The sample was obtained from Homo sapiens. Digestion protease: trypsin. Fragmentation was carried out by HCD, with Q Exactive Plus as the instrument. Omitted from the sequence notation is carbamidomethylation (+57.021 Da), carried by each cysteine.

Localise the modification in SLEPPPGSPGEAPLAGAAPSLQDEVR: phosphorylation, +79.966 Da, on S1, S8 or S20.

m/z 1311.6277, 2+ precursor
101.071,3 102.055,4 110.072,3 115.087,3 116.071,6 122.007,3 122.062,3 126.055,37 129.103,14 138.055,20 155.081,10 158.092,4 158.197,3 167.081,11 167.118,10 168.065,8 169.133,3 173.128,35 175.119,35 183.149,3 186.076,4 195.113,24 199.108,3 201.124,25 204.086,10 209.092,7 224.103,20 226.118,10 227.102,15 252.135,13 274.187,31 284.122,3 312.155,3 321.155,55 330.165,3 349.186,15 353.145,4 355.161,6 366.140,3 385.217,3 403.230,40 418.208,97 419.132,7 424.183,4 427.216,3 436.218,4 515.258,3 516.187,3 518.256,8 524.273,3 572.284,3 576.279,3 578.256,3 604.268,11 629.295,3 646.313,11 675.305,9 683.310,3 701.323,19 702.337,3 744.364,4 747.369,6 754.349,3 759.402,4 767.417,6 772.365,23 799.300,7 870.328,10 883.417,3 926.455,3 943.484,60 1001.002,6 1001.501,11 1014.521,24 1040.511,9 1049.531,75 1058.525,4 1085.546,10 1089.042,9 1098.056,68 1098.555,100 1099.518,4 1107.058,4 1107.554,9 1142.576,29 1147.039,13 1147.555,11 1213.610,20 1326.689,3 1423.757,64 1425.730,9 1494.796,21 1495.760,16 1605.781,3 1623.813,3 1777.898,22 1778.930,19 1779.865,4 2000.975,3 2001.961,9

The ion evidence from b2 at 201.124, b5 at 524.273 and y23++ at 1147.039 matches a modified S8 and not a modification on S1. The assignment to S8 agrees with y8 at 943.484, y11 at 1142.576 and y14 at 1423.757, while the assignment to S20 does not. Assigned site S8: SLEPPPGS(ph)PGEAPLAGAAPSLQDEVR.

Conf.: 0.99
Ion assignments: y23-H3PO4++ 13C 1098.555, y22-H3PO4++ 1049.531, y23-H3PO4++ 1098.056, y14 1423.757, y8 943.484, y3 403.230, y1 175.119, a2 173.128, y2 274.187, y11 1142.576, b2 201.124, internal PP 195.113, y9 1014.521, y18 1777.898, y15 1494.796, y12 1213.610, internal PPPG 349.186, internal EP 227.102, y23++ 1147.039, internal PPG 252.135, y5 646.313, y21-H3PO4++ 13C 1001.501, internal PG 155.081, internal PP-CO 167.118, y10 1085.546, y20 2001.961, y4 518.256, internal PPGS(ph) 419.132, internal EP-H2O 209.092, y21-H3PO4++ 1001.002, internal PGEA 355.161, b8-H3PO4 747.369, y6 759.402, y1-NH3 158.092, E immonium 102.055, y13 1326.689, y8-NH3 926.455, y21-H3PO4 2000.975, internal EP-CO 199.108, internal PGE 284.122, b5 524.273, b3-H2O 312.155, y3-H2O 385.217, b4 427.216, internal PPPGS(ph) 516.187, y5-NH3 629.295, y16 1623.813, Q immonium 101.071, b3 330.165